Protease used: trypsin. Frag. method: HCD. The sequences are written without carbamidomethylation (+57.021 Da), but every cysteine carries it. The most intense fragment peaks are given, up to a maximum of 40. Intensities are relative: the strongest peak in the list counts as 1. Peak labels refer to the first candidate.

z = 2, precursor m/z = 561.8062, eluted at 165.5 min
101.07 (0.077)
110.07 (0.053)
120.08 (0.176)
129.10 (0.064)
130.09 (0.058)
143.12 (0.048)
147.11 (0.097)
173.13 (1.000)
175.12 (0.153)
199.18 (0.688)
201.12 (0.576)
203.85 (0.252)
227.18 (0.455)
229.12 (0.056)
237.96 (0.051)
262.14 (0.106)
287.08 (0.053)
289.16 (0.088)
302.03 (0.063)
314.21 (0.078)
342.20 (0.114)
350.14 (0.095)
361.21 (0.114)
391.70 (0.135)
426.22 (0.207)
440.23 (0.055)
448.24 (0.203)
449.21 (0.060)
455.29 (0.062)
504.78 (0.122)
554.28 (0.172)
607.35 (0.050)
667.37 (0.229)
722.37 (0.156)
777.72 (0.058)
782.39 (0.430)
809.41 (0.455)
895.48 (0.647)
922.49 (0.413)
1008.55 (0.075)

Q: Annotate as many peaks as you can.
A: 173.13 [a_2]; 199.18 [internal LL-CO]; 201.12 [b_2]; 227.18 [internal LL]; 809.41 [y_7]; 922.49 [y_8]; 120.08 [imm F]; 722.37 [y_6]; 361.21 [y_3]; 262.14 [y_2]; 147.11 [y_1]; 350.14 [internal SFD]; 314.21 [b_3]; 129.10 [y_1-H2O]; 449.21 [internal SFDV]; 130.09 [y_1-NH3]

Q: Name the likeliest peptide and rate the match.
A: SLLSFDVVDK
Chance of being right: 0.99

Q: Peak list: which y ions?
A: y1, y2, y3, y6, y7 and y8.

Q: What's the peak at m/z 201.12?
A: m/z: 201.12 | Ion: b_2 | Description: the first 2 residues (SL), charge 1+

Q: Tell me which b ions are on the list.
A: b2 and b3.

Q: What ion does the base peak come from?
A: The identity of the m/z 173.13 peak is a_2: the first 2 residues (SL), charge 1+, minus CO.